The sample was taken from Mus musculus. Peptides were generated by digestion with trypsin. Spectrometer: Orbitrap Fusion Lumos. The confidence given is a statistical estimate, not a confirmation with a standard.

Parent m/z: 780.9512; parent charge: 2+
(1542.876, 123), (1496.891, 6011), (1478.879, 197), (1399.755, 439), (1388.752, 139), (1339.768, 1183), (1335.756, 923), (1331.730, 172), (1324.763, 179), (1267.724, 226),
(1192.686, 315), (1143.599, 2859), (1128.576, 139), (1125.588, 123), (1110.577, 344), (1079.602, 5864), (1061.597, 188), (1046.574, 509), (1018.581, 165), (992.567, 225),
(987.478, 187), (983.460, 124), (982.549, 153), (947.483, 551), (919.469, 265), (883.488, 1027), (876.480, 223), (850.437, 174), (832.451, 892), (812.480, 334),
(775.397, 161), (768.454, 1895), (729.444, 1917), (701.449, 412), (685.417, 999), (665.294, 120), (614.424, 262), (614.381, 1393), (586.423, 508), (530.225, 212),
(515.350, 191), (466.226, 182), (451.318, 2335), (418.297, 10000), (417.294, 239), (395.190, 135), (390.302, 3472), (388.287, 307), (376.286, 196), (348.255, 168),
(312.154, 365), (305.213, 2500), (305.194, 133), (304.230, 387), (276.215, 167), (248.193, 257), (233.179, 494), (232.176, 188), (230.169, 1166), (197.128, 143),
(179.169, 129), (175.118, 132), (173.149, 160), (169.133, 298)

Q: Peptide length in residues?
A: Its length is 8 residues.

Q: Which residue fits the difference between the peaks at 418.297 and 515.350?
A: Peak-to-peak difference 97.053; matches proline (P), residue mass 97.053.

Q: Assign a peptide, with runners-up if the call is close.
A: [+304.2071]-LPVDM[+15.9949]AYK[+304.2071] (0.99)

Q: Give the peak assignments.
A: y1 +K[+304.2071] (451.32), y2 +Y (614.38), y3 +A (685.42), y4 +M[+15.9949] (832.45), y5 +D (947.48), y7 +PV (1143.60), b1 +[+304.2071]-L (418.30), b2 +P (515.35), b3 +V (614.42), b4 +D (729.44), b5 +M[+15.9949] (876.48), b7 +AY (1110.58), y4-64 (768.45), y6-64 (982.55), y7-64 (1079.60), y7-18 (1125.59), b5-64 (812.48), b7-64 (1046.57), a1 (390.30), a3 (586.42), a4 (701.45), int. PV-28 (169.13), int. PV (197.13), int. PVD (312.15), int. PVDM[+15.9949]A (530.23), whole tag (305.21)

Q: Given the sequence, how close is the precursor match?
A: We calculate m/z 780.9512, so the error is 0.0 ppm.

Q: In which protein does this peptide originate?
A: Desmoplakin (Dsp, E9Q557), residues 2398 to 2405.